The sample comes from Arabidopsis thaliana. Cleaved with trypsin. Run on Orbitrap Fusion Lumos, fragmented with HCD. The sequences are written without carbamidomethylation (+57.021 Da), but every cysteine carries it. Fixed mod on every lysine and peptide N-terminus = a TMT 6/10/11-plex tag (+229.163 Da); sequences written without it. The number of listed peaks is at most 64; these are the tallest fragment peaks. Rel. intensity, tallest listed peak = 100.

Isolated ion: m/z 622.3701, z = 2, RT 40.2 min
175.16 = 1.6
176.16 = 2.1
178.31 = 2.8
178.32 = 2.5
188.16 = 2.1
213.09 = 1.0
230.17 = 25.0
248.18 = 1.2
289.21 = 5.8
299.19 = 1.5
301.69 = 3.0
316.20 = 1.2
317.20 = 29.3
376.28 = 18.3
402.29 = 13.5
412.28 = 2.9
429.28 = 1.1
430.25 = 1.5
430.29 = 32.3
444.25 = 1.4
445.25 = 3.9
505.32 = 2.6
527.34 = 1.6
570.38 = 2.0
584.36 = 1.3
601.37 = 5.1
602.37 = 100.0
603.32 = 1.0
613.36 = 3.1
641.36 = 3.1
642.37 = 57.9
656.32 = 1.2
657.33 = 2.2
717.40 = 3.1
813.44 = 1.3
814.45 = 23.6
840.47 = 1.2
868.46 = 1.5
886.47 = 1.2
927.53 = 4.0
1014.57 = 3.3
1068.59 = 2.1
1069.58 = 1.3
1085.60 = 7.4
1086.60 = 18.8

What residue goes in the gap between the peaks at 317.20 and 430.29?
For a gap of 113.09, the match is leucine or isoleucine (L/I), with residue mass 113.08.

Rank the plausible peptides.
{"SLPDPEK": "99%"}

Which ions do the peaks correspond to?
376.28 y1 +K | 505.32 y2 +E | 602.37 y3 +P | 717.40 y4 +D | 814.45 y5 +P | 927.53 y6 +L | 317.20 b1 +S | 430.29 b2 +L | 527.34 b3 +P | 642.37 b4 +D | 868.46 b6 +PE | 584.36 y3-H2O | 412.28 b2-H2O | 289.21 a1 | 402.29 a2 | 840.47 a6 | 613.36 prec-H2O++ | 213.09 internal PD | 230.17 intact tag

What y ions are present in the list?
y1, y2, y3, y4, y5 and y6.

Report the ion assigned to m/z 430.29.
Assignment for m/z 430.29: b2, i.e. the first 2 residues (SL), charge 1+.